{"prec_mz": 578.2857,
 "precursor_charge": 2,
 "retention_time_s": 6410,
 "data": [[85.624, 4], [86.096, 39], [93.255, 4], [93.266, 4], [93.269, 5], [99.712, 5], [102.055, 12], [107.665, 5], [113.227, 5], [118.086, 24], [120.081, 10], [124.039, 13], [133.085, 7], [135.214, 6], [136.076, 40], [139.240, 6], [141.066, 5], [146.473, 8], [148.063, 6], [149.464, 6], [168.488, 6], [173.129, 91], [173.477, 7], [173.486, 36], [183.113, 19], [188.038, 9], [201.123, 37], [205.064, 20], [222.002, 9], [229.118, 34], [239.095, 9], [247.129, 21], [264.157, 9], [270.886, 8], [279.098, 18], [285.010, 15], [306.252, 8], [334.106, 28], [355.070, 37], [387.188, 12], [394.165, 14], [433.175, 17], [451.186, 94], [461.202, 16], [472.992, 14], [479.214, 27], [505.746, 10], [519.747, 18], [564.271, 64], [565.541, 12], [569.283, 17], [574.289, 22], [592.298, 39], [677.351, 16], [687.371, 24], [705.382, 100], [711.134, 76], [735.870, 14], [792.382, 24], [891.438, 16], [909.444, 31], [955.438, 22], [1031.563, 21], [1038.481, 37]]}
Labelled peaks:
mz,ion
118.086,y1
247.129,y2
394.165,y3
451.186,y4
564.271,y5
677.351,y6
792.382,y7
955.438,y8
201.123,b2
479.214,b4
592.298,b5
705.382,b6
909.444,b8
1038.481,b9
229.118,y2-H2O
387.188,y4-CH4SO
433.175,y4-H2O
183.113,b2-H2O
461.202,b4-H2O
574.289,b5-H2O
687.371,b6-H2O
173.129,a2
569.283,precursor-H2O++
205.064,internal GM[Oxidation]
279.098,internal YD
334.106,internal GM[Oxidation]E
86.096,immonium L/I
102.055,immonium E
136.076,immonium Y
Proposed peptide: SLYDLLGM[Oxidation]EV (confidence 99%)
Modifications: oxidation on M8 | Calculated monoisotopic mass: 1154.5529 Da | Precursor mass error: +3.4 ppm | Explained intensity: 69% | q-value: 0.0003 | Protein: Clusterin-associated protein 1 (CLUAP1, Q96AJ1) | Protein positions: 153-162 | Protein's organism: Homo sapiens | Measured neutral mass: 1154.557 Da

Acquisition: Material from Homo sapiens was analysed. Prep note: protease digestion skipped. The instrument used was Orbitrap Fusion.